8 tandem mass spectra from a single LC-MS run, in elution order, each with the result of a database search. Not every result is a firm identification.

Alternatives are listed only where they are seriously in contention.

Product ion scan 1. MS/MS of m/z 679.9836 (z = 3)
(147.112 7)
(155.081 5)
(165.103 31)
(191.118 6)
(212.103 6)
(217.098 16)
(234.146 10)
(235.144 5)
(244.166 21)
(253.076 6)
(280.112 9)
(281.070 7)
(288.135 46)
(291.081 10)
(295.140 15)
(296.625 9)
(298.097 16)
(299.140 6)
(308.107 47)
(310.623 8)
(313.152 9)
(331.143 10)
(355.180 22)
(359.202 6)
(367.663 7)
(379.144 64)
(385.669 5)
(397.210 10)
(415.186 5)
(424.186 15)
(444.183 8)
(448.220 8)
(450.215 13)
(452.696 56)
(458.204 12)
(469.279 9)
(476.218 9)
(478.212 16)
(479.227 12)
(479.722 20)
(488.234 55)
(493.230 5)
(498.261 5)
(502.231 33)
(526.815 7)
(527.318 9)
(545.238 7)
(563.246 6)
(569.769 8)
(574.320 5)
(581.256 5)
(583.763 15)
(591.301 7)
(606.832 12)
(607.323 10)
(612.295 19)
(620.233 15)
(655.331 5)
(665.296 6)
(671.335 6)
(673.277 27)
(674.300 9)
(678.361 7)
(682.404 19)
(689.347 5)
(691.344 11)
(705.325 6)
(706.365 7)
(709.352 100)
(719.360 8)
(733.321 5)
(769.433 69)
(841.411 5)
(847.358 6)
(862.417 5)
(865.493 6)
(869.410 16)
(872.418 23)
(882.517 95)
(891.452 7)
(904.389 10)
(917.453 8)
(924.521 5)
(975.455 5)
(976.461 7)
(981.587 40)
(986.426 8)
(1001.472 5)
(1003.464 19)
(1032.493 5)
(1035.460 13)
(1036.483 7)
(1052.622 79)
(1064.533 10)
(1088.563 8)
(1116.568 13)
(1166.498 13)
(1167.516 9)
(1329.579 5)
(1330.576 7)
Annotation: y1 147.112, y2 234.146, y3 397.210, y4 498.261, y6 612.295, y7 709.352, y7^2+ 355.180, y8 872.418, b2 298.097, b5 620.233, b5^2+ 310.623, b6 733.321, b7 847.358, b7^2+ 424.186, b8 904.389, b8^2+ 452.696, b9 1003.464, b9^2+ 502.231, b10^2+ 583.763, b11 1329.579, b11^2+ 665.296, y7-18 691.344, y16-17^2+ 862.417, b7-18^2+ 415.186, b8-17^2+ 444.183, b9-17 986.426, b9-18^2+ 493.230, a6 705.325, a9 975.455, p-17^3+ 674.300, int(PGG) 212.103, int(PGGT) 313.152, int(PGGTY) 476.218, int(PGGTYS) 563.246, b11 M+1 1330.576
Top candidate: C[Carbamidomethyl]HAGH[Carbamidomethyl]LNGVYYPGGTYSK
P(correct): 70%
Could also be: none

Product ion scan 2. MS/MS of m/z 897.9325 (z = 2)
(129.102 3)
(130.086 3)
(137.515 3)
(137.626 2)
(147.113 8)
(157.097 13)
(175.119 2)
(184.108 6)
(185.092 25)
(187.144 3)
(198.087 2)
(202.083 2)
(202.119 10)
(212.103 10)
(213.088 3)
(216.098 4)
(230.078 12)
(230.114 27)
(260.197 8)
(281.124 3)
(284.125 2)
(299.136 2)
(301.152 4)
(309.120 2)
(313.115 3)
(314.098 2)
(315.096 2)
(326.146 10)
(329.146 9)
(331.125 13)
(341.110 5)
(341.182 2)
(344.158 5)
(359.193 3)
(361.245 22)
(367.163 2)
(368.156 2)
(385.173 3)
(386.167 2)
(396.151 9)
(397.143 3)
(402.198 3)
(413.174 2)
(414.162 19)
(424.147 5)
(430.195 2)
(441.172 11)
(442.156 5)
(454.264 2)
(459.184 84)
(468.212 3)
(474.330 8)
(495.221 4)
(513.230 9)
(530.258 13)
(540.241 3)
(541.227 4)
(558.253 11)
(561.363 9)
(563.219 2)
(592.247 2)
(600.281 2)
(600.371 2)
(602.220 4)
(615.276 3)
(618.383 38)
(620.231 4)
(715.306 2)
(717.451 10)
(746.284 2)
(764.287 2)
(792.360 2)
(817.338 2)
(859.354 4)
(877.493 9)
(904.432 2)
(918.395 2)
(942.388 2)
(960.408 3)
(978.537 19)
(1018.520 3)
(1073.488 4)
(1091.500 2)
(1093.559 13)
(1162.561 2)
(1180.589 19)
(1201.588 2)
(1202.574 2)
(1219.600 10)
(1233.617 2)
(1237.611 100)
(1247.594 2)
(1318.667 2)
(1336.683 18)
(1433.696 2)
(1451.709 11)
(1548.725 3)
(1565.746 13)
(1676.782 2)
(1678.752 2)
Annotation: -
Top candidate: no peptide assigned

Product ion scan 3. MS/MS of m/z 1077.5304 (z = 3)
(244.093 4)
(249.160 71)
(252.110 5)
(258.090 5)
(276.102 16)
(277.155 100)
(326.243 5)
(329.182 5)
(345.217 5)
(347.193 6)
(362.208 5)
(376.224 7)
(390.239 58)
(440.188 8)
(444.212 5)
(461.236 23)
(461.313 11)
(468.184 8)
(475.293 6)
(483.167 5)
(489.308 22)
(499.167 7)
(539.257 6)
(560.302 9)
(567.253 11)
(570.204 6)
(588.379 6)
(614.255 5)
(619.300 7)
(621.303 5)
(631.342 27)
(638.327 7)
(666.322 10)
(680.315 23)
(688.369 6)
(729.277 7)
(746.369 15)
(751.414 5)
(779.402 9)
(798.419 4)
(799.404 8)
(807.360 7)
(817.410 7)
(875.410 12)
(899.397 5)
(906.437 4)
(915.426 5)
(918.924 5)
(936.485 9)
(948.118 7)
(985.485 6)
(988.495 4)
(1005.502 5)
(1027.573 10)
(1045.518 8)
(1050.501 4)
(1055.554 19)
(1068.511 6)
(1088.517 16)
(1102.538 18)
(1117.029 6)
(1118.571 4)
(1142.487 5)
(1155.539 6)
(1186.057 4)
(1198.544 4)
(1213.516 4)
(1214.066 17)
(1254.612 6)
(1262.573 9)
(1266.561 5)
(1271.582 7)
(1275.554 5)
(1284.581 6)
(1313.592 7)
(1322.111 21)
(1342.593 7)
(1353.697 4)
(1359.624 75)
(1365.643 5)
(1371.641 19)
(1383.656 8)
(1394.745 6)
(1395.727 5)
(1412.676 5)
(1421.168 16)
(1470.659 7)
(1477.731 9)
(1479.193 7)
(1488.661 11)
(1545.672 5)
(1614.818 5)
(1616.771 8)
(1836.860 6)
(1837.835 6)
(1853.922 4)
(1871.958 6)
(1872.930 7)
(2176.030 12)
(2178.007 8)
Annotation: y3 347.193, y4 461.236, y5 560.302, y6 631.342, y7 746.369, y8 875.410, y9 988.495, y10 1045.518, y11 1102.538, y12 1262.573, y13 1359.624, y13^2+ 680.315, y14 1488.661, y15 1616.771, y17 1836.860, y17^2+ 918.924, y20 2176.030, y20^2+ 1088.517, y22^2+ 1214.066, y23^2+ 1271.582, y24^2+ 1322.111, y25^2+ 1371.641, y26^2+ 1421.168, y27^3+ 985.485, b2 277.155, b3 390.239, b4 489.308, b5 588.379, b9 1055.554, b12 1394.745, b14 1614.818, b16 1871.958, b16^2+ 936.485, y3-18 329.182, y4-17 444.212, y13-17 1342.593, y14-18 1470.659, y24-17^2+ 1313.592, a2 249.160, a4 461.313, int(NE) 244.093, int(GH[Carbamidomethyl]) 252.110, int(PC[Carbamidomethyl]) 258.090, int(LIV) 326.243, int(TDGH[Carbamidomethyl]) 468.184, int(PLEGYK) 688.369
Top candidate: YLIVVTDGH[Carbamidomethyl]PLEGYKEPC[Carbamidomethyl]GGLEDAVNEAK
P(correct): 75%
Could also be: none

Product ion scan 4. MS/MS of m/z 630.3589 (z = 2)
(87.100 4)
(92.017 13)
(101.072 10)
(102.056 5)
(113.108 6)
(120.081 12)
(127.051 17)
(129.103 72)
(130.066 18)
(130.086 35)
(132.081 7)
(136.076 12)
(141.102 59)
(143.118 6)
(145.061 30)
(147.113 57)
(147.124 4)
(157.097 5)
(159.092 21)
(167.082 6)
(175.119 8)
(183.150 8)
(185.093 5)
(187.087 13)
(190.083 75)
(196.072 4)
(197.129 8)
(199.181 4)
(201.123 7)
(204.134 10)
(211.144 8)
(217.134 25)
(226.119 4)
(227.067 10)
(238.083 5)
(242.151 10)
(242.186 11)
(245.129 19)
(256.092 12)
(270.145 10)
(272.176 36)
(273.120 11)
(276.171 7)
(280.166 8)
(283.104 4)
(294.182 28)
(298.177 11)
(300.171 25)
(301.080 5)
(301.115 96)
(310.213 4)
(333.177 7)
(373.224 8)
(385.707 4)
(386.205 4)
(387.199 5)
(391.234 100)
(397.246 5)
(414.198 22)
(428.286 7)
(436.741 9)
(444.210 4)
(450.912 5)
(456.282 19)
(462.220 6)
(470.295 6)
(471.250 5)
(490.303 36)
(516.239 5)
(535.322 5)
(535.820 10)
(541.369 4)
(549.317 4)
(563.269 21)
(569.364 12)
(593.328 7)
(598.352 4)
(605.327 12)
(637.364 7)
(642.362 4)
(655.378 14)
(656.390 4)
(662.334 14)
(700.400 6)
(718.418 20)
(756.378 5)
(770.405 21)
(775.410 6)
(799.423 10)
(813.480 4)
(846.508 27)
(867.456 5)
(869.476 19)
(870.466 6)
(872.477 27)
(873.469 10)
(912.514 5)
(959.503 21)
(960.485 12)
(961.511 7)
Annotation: y1 147.113, y2 294.182, y3 391.234, y4 490.303, y5 605.327, y6 718.418, y7 846.508, b2 301.115, b3 414.198, b5 655.378, b6 770.405, b6^2+ 385.707, b7 869.476, y1-18 129.103, y1-17 130.086, y2-18 276.171, y3-18 373.224, y6-18 700.400, y9-18^2+ 535.322, y9-17^2+ 535.820, b2-18 283.104, b5-18 637.364, a1 145.061, a2 273.120, a3 386.205, int(KIDV) 456.282, int(LKID) 470.295, immonium Q 101.072, immonium F 120.081
Top candidate: [Carbamidomethyl]-DQLKIDVPFK
P(correct): 40%
Could also be: none

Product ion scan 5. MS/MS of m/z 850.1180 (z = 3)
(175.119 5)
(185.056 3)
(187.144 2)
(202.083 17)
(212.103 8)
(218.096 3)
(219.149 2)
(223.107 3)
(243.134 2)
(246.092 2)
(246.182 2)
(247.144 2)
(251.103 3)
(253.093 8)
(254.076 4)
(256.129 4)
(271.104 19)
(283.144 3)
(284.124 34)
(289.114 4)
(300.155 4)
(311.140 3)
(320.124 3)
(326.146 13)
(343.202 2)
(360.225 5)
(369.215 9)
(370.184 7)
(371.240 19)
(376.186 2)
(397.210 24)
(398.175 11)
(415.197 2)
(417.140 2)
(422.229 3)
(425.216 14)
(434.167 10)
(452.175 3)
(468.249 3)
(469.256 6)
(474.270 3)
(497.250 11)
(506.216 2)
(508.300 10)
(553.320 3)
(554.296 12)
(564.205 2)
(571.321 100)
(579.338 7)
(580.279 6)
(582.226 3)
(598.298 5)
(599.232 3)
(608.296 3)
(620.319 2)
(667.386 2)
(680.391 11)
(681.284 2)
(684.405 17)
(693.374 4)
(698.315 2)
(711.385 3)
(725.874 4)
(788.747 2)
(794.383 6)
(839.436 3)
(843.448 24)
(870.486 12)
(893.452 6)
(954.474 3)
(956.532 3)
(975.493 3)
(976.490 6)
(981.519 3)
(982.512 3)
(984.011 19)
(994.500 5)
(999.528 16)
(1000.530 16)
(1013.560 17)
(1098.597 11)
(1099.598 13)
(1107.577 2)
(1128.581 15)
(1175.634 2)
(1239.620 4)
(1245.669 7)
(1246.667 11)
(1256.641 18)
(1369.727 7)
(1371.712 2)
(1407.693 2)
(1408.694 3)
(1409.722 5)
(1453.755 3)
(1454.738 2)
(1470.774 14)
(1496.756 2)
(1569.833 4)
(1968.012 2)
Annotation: y1 175.119, y3 371.240, y4 508.300, y5 579.338, y6 680.391, y7 843.448, y7^2+ 422.229, y8 956.532, y9 1013.560, y10 1128.581, y11 1256.641, y12 1369.727, y13 1470.774, y14 1569.833, y18^2+ 984.011, b5 468.249, y11-17 1239.620, y13-17 1453.755, y18-17^2+ 975.493, int(PGG) 212.103, int(PGE) 284.124, int(GEL) 300.155, int(LPGE) 397.210, int(PGGWV) 497.250, int(PGGWVT) 598.298
Top candidate: ALPGELPGGWVTIQDGIYTAHPVR selected as M+1
P(correct): 99%
Could also be: none

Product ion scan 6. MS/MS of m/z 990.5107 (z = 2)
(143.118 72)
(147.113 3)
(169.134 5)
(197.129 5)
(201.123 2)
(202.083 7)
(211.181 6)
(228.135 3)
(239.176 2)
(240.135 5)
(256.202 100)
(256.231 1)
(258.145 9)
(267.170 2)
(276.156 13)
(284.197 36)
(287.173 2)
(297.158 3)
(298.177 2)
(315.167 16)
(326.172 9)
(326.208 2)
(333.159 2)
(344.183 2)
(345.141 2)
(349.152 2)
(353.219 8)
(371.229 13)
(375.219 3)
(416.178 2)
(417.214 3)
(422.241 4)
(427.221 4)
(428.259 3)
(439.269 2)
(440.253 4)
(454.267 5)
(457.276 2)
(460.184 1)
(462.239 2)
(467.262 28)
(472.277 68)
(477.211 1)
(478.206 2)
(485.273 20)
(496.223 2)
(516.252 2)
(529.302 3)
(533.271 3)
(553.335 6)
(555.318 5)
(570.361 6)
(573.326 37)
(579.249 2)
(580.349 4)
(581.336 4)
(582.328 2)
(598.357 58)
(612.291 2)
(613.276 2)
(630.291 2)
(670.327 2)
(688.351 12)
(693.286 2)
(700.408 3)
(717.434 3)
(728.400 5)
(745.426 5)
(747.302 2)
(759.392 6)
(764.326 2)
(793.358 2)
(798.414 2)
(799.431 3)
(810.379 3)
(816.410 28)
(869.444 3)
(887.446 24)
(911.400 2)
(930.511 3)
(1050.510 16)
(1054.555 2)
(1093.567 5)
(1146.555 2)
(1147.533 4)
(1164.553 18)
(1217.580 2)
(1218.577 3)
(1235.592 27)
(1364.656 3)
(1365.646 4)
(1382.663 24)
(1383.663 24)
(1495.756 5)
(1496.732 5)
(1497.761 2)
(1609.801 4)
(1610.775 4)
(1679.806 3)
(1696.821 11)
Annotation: y1 147.113, y2 276.156, y4 472.277, y5 573.326, y6 688.351, y7 759.392, y8 816.410, y9 887.446, y10 1050.510, y11 1164.553, y12 1235.592, y13 1382.663, y14 1495.756, y15 1609.801, y16 1696.821, b2 284.197, b3 371.229, b4 485.273, b5 598.357, b6 745.426, b8 930.511, b9 1093.567, y2-18 258.145, y4-18 454.267, y5-18 555.318, y9-18 869.444, y11-18 1146.555, y11-17 1147.533, y12-18 1217.580, y12-17 1218.577, y13-18 1364.656, y13-17 1365.646, y16-17 1679.806, b3-18 353.219, b4-18 467.262, b5-18 580.349, b5-17 581.336, b6-17 728.400, b7-17 799.431, a1 143.118, a2 256.202, a4 457.276, a5 570.361, a6 717.434, int(PV-28) 169.134, int(PV) 197.129, int(LS) 201.123, int(SN) 202.083, int(NL) 228.135, int(LSN-18) 297.158, int(TPV) 298.177, int(LSN) 315.167, int(PVE) 326.172, int(FAN) 333.159, int(GADT) 345.141, int(ANY) 349.152, int(TPVE) 427.221, int(SNLF) 462.239, int(FANY) 496.223, y13 M+1 1383.663
Top candidate: [Carbamidomethyl]-LLSNLFANYAGADTPVEK
P(correct): 55%
Could also be: none

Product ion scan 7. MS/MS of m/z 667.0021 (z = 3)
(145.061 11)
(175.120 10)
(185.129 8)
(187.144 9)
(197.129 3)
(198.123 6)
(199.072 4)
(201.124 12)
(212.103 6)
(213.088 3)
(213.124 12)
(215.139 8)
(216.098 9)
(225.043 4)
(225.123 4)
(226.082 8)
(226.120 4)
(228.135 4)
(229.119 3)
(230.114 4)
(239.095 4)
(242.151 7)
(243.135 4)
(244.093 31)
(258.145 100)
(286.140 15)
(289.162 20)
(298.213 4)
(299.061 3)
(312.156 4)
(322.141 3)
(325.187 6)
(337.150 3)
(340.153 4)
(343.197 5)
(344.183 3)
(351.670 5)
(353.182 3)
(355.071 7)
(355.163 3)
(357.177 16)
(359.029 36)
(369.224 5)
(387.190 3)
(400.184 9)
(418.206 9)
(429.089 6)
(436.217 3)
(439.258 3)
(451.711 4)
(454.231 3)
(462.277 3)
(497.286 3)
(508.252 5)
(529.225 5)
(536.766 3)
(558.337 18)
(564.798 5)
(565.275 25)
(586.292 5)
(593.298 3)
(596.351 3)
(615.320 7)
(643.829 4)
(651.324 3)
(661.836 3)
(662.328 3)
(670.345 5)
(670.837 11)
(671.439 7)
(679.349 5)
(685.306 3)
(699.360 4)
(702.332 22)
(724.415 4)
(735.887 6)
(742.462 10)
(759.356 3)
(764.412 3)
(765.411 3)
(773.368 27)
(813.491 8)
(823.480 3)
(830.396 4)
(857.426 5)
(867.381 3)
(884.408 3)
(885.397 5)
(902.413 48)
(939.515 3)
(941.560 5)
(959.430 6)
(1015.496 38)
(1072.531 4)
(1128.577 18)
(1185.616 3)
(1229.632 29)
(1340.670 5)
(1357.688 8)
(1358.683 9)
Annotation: y1 175.120, y2 289.162, y3 418.206, y4 565.275, y5 702.332, y5^2+ 351.670, y6 773.368, y6^2+ 387.190, y7 902.413, y7^2+ 451.711, y8 1015.496, y8^2+ 508.252, y9 1128.577, y9^2+ 564.798, y10 1229.632, y10^2+ 615.320, y11 1357.688, y11^2+ 679.349, y12^2+ 735.887, y14^2+ 857.426, b2 286.140, b3 400.184, b4 529.225, y5-17 685.306, y7-18 884.408, y7-17 885.397, y11-17 1340.670, y11-18^2+ 670.345, y11-17^2+ 670.837, a1 145.061, a2 258.145, int(TL-28) 187.144, int(TL-18) 197.129, int(QT-18) 212.103, int(TL) 215.139, int(NE-28) 216.098, int(EL-18) 225.123, int(NE-18) 226.082, int(LN) 228.135, int(QT) 230.114, int(LQ) 242.151, int(EL) 243.135, int(NE) 244.093, int(LQT-18) 325.187, int(LQT) 343.197, int(LNE) 357.177, y11 M+1 1358.683
Top candidate: [Carbamidomethyl]-DLNELQTLIEAHFENR
P(correct): 70%
Could also be: none

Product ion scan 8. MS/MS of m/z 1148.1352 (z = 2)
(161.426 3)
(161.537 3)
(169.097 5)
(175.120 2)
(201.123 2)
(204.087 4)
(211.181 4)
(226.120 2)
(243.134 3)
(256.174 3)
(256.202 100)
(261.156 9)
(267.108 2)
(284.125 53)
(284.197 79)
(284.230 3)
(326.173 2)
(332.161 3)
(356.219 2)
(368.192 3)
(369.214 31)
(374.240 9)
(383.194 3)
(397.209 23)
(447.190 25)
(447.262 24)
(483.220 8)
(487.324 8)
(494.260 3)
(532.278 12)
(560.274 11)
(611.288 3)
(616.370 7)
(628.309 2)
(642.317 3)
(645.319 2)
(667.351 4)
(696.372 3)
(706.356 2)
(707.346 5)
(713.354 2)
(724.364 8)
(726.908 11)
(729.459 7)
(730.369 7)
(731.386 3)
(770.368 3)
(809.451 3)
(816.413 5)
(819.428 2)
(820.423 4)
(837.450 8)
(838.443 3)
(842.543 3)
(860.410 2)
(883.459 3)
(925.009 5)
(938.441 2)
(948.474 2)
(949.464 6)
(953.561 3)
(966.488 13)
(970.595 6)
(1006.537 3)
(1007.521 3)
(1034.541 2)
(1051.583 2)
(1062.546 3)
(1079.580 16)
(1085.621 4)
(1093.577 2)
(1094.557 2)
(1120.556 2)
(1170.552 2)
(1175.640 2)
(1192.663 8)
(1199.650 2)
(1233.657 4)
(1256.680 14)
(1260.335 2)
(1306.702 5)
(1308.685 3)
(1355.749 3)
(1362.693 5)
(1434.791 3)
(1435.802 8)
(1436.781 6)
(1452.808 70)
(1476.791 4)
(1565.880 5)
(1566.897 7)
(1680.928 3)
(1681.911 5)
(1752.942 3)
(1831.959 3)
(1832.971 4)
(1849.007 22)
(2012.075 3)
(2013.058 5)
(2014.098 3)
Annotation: y2 261.156, y3 374.240, y4 487.324, y5 616.370, y6 729.459, y7 842.543, y8 970.595, y9 1085.621, y10 1199.650, y11 1256.680, y12 1355.749, y13 1452.808, y13^2+ 726.908, y14 1565.880, y15 1680.928, y17 1849.007, y17^2+ 925.009, y18 2012.075, y18^2+ 1006.537, b2 284.197, b3 447.262, b6 730.369, y8-17 953.561, y13-18 1434.791, y17-17 1831.959, a2 256.202, int(PA) 169.097, int(LE) 243.134, int(PAD) 284.125, int(DIP) 326.173, int(YPA) 332.161, int(LLE) 356.219, int(PVGN) 368.192, int(PADI) 397.209, int(YPAD) 447.190, int(PVGND) 483.220, int(PADIP) 494.260, y17-17 M+1 1832.971
Top candidate: [Carbamidomethyl]-LLYPADIPVGNDQLLEILNK
P(correct): 70%
Could also be: none

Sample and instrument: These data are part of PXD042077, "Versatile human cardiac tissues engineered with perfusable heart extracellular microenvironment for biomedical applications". The sample analysed here came from Sus scrofa domesticus. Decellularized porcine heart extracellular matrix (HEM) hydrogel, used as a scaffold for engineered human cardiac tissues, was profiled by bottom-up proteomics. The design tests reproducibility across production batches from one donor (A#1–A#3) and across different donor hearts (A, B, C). Experimental condition: material: decellularized heart extracellular matrix hydrogel. The digestion used trypsin. Mass spectrometer: Q Exactive HF. Fragmentation method: HCD.